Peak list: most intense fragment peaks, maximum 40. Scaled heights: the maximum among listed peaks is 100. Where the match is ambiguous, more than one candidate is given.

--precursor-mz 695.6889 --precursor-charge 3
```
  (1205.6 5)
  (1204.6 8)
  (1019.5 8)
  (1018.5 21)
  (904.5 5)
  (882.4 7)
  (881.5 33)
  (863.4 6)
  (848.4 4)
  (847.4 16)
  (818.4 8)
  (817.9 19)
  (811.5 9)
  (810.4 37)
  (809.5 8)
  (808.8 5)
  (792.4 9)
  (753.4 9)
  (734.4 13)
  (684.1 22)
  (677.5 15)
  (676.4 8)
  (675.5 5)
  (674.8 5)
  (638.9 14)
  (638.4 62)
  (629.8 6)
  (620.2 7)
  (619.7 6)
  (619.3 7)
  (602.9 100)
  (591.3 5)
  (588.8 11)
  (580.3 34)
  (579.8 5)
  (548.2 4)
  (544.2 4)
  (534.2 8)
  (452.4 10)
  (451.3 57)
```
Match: (tmtpro)-GWADLGNWADDEK(tmtpro) 0.99
Modifications: a TMTpro tag on the N-terminus and a TMTpro tag on K13
Intensity explained: 84%
Bond coverage: 10 of 12
Protein match: Xaa-Pro dipeptidyl-peptidase C-terminal domain-containing protein (KY5_7108, A0A291QKT7)
Peak identities: y1 (451.3); y2 (580.3); y4 (810.4); y5 (881.5); y6^2+ (534.2); y8^2+ (619.7); y9^2+ (676.4); b2 (548.2); b3 (619.3); b4 (734.4); b5 (847.4); b6 (904.5); b7 (1018.5); b8 (1204.6); b8^2+ (602.9); b9^2+ (638.4); b11^2+ (753.4); b12^2+ (817.9); y3-H2O (677.5); y4-H2O (792.4); y5-H2O (863.4); b12-H2O^2+ (808.8); y1 M+1 (452.4); y4 M+1 (811.5); b5 M+1 (848.4); y5 M+1 (882.4); b7 M+1 (1019.5); b8 M+1 (1205.6)

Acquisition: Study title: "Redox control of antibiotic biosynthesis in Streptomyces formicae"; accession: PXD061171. organism=Streptomyces formicae. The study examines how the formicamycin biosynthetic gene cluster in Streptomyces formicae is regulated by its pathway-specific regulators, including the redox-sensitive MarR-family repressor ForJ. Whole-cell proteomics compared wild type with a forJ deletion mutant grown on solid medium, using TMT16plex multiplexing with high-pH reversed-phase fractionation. Conditions of this sample: material: whole-cell biomass; medium: SFM agar; time: 5 days growth. The proteins had been digested by trypsin. Tandem mass spectra were obtained on Orbitrap Eclipse by means of CID fragmentation. MS2 resolution: low (0.5 m/z tolerance).